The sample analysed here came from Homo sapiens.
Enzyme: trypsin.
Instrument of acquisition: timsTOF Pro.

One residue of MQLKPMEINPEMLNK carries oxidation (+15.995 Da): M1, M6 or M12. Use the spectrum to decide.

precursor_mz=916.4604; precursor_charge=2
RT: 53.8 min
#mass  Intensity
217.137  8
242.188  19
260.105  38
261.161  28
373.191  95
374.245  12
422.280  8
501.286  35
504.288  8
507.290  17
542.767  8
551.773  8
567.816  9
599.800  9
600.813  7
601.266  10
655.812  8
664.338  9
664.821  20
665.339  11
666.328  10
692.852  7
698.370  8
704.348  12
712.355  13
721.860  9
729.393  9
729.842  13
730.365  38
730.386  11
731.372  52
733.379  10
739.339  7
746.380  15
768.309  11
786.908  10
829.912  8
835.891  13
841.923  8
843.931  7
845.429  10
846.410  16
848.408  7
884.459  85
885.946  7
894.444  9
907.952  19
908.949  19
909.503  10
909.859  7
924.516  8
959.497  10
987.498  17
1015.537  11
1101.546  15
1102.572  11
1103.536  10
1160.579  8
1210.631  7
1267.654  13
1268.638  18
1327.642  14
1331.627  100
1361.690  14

Placement on M6 fits b3 at 373.191, y12^2 at 730.365 and y11 at 1331.627; placement on M1 does not. A modification at M6 accounts for y6 at 731.372, b8 at 987.498 and b9 at 1101.546, whereas one at M12 does not. The modification is placed on M6, which gives MQLKPM(ox)EINPEMLNK.

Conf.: confident
Identified fragments:
ion	m/z
int(LK)	242.188
b2	260.105
b3	373.191
y3	374.245
b4	501.286
b9-NH3^2	542.767
b10^2	599.800
int(PM(ox)EIN)	601.266
b11-NH3^2	655.812
y11^2	666.328
y12-CH4SO^2	698.370
y12-NH3^2	721.860
b12^2	729.842
y12^2	730.365
y6	731.372
y13^2	786.908
y14-H2O^2	841.923
y7	845.429
p-CH4SO^2	884.459
p-NH3^2	907.952
b8	987.498
b9	1101.546
b11	1327.642
y11	1331.627